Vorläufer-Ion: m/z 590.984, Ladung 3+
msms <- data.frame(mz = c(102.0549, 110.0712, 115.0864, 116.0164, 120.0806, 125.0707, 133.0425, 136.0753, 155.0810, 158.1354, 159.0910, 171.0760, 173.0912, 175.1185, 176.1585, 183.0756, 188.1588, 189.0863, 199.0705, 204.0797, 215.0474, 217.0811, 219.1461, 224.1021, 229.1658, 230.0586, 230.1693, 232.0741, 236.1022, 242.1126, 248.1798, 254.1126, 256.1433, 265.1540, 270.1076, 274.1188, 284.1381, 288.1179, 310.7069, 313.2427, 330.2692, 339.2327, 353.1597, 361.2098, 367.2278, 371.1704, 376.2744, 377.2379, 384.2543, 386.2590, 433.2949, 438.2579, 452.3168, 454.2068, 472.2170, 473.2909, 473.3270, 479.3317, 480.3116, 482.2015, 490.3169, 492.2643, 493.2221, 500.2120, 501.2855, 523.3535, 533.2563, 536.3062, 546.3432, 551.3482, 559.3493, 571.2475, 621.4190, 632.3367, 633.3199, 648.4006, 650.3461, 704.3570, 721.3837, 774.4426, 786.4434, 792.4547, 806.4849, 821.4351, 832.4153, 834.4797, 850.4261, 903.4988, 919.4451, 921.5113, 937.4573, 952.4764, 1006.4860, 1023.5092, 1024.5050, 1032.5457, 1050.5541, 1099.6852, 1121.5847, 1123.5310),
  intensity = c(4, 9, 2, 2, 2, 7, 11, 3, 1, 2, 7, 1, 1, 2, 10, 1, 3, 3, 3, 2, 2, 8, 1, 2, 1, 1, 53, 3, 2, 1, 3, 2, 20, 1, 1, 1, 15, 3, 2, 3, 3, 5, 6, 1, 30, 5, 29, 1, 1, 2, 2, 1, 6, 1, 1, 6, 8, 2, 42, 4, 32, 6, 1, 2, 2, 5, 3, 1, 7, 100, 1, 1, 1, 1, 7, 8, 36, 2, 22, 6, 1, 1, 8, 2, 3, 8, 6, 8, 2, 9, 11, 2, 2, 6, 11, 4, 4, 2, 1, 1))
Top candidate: (+229.16)-HLAPWSEAC(+57.02)NK(+229.16)
P(correct): 0.99
Modifications: a TMT 6/10/11-plex tag on the N-terminus, carbamidomethylation on C9 and a TMT 6/10/11-plex tag on K11
Matched intensity: 79%
Bond coverage: 10 of 10
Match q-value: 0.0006
Protein: NAD-dependent epimerase/dehydratase domain-containing protein (NEMVEDRAFT_v1g182064, A7RUD0)
Protein positions: 291-301
Species: Nematostella vectensis
Neutral mass: 1769.930 Da
Order taken from the database: none
Assignments: imm E = 102.0549; imm H = 110.0712; imm C(cam) = 133.0425; imm W = 159.0910; internal SE-CO = 189.0863; internal SE-H2O = 199.0705; internal AC(+57.02)-CO = 204.0797; internal SE = 217.0811; intact tag = 230.1693; internal AC(+57.02) = 232.0741; internal PW-CO = 256.1433; internal SEA-H2O = 270.1076; internal WS = 274.1188; internal PW = 284.1381; internal SEA = 288.1179; a1 = 339.2327; internal PWS-H2O = 353.1597; b1 = 367.2278; internal PWS = 371.1704; y1 = 376.2744; a2 = 452.3168; y2-NH3 = 473.2909; b2 = 480.3116; y2 = 490.3169; internal PWSE = 500.2120; a3 = 523.3535; b3 = 551.3482; internal PWSEA = 571.2475; y3-H2O = 632.3367; y3-NH3 = 633.3199; b4 = 648.4006; y3 = 650.3461; y4-NH3 = 704.3570; y4 = 721.3837; a5 = 806.4849; y5-H2O = 832.4153; b5 = 834.4797; y5 = 850.4261; b6-H2O = 903.4988; y6-H2O = 919.4451; b6 = 921.5113; y6 = 937.4573; b7-H2O = 1032.5457; b7 = 1050.5541; b8 = 1121.5847; y7 = 1123.5310

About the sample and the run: Sample organism: Nematostella vectensis. Sample details: material: decellularized mesoglea (extracellular matrix). Proteolytic enzyme: trypsin. The spectra were recorded on Q Exactive.